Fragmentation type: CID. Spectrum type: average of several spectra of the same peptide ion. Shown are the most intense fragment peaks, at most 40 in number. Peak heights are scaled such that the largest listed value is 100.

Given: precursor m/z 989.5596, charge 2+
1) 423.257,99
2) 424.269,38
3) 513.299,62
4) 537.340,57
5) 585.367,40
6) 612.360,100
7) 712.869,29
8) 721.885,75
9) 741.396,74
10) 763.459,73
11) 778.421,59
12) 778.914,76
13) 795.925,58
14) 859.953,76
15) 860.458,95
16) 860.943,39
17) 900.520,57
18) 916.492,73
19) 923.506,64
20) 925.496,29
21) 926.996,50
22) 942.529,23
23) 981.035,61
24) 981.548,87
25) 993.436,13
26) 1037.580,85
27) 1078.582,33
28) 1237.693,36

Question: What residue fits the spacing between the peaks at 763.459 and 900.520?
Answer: It works out to 137.061, which fits histidine (H) (residue mass 137.059).

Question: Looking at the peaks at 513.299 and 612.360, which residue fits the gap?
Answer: A residue mass of 99.068, that of valine (V), matches the observed gap of 99.061.

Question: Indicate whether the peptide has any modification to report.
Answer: No, there is none to report.

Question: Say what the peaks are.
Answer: 612.360 [b6], 423.257 [y3], 860.458 [y15-NH3 2+], 981.548 [prec-NH3 2+ isotope], 1037.580 [y8], 778.914 [b14 2+ isotope], 859.953 [b15 2+], 721.885 [b13 2+], 741.396 [b7], 763.459 [y6], 916.492 [b16 2+], 923.506 [b9-H2O], 513.299 [b5], 981.035 [prec-NH3 2+], 778.421 [b14 2+], 795.925 [y14-NH3 2+], 900.520 [y7], 1237.693 [y10], 1078.582 [b10], 712.869 [b13-H2O 2+], 925.496 [y16 2+]

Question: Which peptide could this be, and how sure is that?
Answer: KLEAAVESIHHNLLYLK 99%

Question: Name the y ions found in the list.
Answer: y3, y6, y7, y8, y10 and y16.

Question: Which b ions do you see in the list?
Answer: b5, b6, b7, b10, b13, b14, b15 and b16.